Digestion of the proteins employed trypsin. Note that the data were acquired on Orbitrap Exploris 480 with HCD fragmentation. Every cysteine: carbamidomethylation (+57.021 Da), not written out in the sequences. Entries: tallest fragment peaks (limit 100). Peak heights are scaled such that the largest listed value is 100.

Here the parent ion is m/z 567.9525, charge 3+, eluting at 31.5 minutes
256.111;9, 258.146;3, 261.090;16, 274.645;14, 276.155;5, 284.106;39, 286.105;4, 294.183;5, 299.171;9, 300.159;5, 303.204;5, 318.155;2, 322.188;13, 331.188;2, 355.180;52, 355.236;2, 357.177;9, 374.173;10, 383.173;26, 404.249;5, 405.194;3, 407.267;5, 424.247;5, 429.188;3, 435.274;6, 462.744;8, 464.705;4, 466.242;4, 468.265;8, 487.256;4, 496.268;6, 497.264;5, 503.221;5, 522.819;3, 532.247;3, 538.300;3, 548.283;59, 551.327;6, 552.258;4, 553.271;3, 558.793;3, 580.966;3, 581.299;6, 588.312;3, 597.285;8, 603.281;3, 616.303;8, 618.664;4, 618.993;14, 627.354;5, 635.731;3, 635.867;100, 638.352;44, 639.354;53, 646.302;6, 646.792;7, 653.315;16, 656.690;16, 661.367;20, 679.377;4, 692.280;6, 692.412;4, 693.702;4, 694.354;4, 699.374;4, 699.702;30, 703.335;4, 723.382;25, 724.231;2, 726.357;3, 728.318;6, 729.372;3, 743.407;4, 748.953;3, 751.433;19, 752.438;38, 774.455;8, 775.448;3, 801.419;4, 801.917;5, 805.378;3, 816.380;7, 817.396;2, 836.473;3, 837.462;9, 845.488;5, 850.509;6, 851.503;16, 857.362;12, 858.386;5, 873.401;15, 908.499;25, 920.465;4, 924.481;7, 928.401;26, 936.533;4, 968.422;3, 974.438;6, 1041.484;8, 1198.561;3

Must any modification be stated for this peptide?
No, none.

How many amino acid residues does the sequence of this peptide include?
15 residues.

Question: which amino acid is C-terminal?
R, that is, arginine.

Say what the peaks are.
548.283 = y4 | 928.401 = b9 | 661.367 = y5 | 274.645 = y4^2 | 322.188 = y2 | 857.362 = b8 | 774.455 = y6 | 597.285 = b6 | 1041.484 = b10 | 728.318 = b7 | 845.488 = y7 | 464.705 = b9^2 | 466.242 = b5 | 429.188 = b8^2 | 331.188 = y5^2

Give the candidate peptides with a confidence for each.
AAHSVMMEAILPEFR (near certain, 99%)
Another precursor seems to contribute: MEIIELTGYTFEEK (3+, m/z 568.28): 261.090 = b2 | 276.155 = y2 | 374.173 = b3 | 487.256 = b4 | 616.303 = b5 | 653.315 = y5 | 816.380 = y6 | 873.401 = y7